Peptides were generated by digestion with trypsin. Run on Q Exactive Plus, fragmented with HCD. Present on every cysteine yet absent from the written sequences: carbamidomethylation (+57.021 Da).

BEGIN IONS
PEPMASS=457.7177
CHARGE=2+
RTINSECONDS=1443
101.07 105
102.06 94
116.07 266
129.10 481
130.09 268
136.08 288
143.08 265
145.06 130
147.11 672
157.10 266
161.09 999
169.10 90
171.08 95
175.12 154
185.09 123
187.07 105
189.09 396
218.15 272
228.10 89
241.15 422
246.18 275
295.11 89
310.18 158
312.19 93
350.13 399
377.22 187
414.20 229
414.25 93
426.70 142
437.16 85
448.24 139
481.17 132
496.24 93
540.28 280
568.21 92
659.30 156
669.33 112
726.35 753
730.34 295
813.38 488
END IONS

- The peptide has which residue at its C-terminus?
  Lysine, i.e. K.

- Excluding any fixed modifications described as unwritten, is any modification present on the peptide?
  No, none to report.

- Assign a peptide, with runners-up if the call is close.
    TSGEYMVK | 99%

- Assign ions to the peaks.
  161.09 is a2, 726.35 is y6, 147.11 is y1, 813.38 is y7, 129.10 is y1-H2O, 350.13 is int. GEY, 189.09 is b2, 136.08 is imm Y, 540.28 is y4, 246.18 is y2, 130.09 is y1-NH3, 377.22 is y3, 481.17 is int. GEYM, 145.06 is int. SG, 669.33 is y5, 187.07 is int. GE, 171.08 is b2-H2O, 102.06 is imm E, 228.10 is b3-H2O, 295.11 is int. YM, 437.16 is int. SGEY

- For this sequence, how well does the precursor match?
  Error -0.7 ppm vs. calculated m/z 457.7180.

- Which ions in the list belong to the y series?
  y1, y2, y3, y4, y5, y6 and y7.

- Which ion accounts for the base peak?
  m/z 161.09 represents a2, namely the first 2 residues (TS), charge 1+, minus CO.

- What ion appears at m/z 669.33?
  m/z 669.33 is due to y5, that is, the last 5 residues (EYMVK), charge 1+.